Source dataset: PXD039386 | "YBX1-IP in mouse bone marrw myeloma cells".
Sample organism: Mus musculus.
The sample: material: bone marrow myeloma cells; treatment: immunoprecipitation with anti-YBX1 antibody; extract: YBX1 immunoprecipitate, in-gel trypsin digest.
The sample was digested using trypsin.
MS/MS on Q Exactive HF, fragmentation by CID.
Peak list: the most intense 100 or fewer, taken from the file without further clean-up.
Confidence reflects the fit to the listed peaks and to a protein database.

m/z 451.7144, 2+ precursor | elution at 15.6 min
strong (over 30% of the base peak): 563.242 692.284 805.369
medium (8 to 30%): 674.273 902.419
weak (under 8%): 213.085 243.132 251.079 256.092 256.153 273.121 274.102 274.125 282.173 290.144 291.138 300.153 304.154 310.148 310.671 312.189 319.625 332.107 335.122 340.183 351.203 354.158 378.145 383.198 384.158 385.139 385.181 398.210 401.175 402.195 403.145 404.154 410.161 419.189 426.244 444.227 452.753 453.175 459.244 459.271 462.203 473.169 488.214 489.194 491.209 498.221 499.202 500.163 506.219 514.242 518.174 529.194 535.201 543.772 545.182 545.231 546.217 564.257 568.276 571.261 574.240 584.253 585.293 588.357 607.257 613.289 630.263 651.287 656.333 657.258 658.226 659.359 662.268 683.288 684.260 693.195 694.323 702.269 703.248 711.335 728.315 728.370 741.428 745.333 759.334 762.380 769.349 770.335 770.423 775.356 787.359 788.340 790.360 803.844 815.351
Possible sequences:
1. PLEGSEDR (99%)
Monoisotopic mass: 901.4141 Da
Intensity explained: 85%
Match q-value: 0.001
Protein: Heterogeneous nuclear ribonucleoprotein K (Hnrnpk, P61979)
Taxon: Mus musculus
Precursor neutral mass: 901.414 Da
Residues whose order the peaks leave open: none
Fragment annotation:
243.13	internal-LE
256.09	internal-EGS-H2O
273.12	y2-NH3
274.10	internal-EGS
290.14	y2
300.15	internal-LEG
312.19	a3
332.11	internal-SED
340.18	b3
401.18	y3-H2O
403.15	internal-EGSE
419.19	y3
488.21	y4-H2O
489.19	y4-NH3
506.22	y4
545.23	y5-H2O
546.22	y5-NH3
563.24	y5
613.29	b6
674.27	y6-H2O
692.28	y6
728.32	b7
787.36	y7-H2O
788.34	y7-NH3
805.37	y7
902.42	prec